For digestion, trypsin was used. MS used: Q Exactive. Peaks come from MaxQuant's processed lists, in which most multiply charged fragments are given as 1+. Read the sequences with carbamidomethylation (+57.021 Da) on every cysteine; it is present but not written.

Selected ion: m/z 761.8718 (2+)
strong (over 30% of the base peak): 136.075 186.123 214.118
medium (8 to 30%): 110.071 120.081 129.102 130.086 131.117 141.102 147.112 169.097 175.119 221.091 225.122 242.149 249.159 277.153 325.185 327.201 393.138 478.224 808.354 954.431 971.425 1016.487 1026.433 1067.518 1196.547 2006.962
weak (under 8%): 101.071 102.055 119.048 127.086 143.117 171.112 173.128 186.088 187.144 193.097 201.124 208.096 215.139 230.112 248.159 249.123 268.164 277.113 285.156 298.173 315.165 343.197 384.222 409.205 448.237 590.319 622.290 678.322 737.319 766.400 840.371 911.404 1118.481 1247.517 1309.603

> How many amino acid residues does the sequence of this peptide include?
14 residues in total.

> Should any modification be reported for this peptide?
No, nothing to report.

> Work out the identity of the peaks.
186.12 [a_2], 214.12 [b_2], 120.08 [imm F], 129.10 [y_1-H2O], 1196.55 [y_11], 147.11 [y_1], 1026.43 [y_9], 327.20 [b_3], 130.09 [y_1-NH3], 409.21 [y_3], 911.40 [y_8], 840.37 [y_7], 384.22 [b_4], 102.06 [imm E]

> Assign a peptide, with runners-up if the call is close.
NVLGLDANSTEFDK (0.99)

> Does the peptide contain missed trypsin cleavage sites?
Count: 0.

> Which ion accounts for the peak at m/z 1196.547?
m/z 1196.547, ion y_11, the last 11 residues (GLDANSTEFDK), charge 1+.